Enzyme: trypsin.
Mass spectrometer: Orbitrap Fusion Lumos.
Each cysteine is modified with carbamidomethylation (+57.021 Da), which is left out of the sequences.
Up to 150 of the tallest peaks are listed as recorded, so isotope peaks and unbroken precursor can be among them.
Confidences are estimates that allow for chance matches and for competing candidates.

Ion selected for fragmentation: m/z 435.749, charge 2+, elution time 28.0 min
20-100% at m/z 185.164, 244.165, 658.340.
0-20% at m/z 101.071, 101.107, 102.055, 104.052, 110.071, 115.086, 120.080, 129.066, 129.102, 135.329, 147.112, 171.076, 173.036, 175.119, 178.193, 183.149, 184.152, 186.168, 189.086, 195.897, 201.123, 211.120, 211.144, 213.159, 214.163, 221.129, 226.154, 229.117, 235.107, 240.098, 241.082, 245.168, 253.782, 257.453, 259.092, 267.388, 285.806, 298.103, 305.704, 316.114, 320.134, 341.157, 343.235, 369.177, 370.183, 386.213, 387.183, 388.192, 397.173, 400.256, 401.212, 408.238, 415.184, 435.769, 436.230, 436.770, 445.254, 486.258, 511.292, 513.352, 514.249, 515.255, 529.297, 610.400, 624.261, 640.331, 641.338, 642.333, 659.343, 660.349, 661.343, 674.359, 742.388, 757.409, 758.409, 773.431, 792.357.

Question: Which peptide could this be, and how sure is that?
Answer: LVEEGVPK [near certain, 99%]

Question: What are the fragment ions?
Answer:
147.112	y1
244.165	y2
343.235	y3
400.256	y4
529.297	y5
658.340	y6
757.409	y7
213.159	b2
129.102	y1-H2O
226.154	y2-H2O
511.292	y5-H2O
640.331	y6-H2O
185.164	a2
201.123	int(VE-CO)
229.117	int(VE)
241.082	int(EE-H2O)
259.092	int(EE)
298.103	int(EEG-H2O)
316.114	int(EEG)
415.184	int(VEEG)
101.107	K immonium
102.055	E immonium
186.168	a2+i
214.163	b2+i
245.168	y2+i
641.338	y6-H2O+i
659.343	y6+i
660.349	y6+2i
758.409	y7+i

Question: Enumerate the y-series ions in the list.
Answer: y1, y2, y3, y4, y5, y6 and y7.